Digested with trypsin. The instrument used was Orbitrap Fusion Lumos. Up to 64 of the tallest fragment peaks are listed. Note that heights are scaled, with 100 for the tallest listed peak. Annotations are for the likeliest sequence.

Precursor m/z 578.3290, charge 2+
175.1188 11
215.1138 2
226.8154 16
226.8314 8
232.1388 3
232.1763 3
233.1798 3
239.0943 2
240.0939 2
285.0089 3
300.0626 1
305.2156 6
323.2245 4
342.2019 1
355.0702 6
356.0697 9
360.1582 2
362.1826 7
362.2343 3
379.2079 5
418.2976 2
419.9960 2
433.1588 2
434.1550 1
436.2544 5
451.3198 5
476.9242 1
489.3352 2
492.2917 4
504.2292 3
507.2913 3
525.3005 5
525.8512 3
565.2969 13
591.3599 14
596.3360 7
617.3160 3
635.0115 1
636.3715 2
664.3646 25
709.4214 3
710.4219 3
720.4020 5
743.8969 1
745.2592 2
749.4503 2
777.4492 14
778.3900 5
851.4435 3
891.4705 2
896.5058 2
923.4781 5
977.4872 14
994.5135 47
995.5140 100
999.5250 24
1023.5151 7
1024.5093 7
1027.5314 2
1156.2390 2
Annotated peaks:
ion	m/z
y1	175.1188
y2-NH3	215.1138
y2	232.1388
tag ion	305.2156
int. EVI	342.2019
y3-NH3	362.1826
y3	379.2079
b1	436.2544
y4	492.2917
b2	565.2969
y5	591.3599
a3	636.3715
b3	664.3646
y6	720.4020
a4	749.4503
b4	777.4492
Peptide: (tmtpro)-MEVIFGR (confidence 0.99)
Modified residues: a TMTpro tag on the N-terminus
Formula: C46[13C]7H87N11[15N]2O13S
Matched intensity: 27%
Backbone bonds with an ion: 6 of 6
Precursor neutral mass: 1154.643 Da
Residues whose order the peaks leave open: none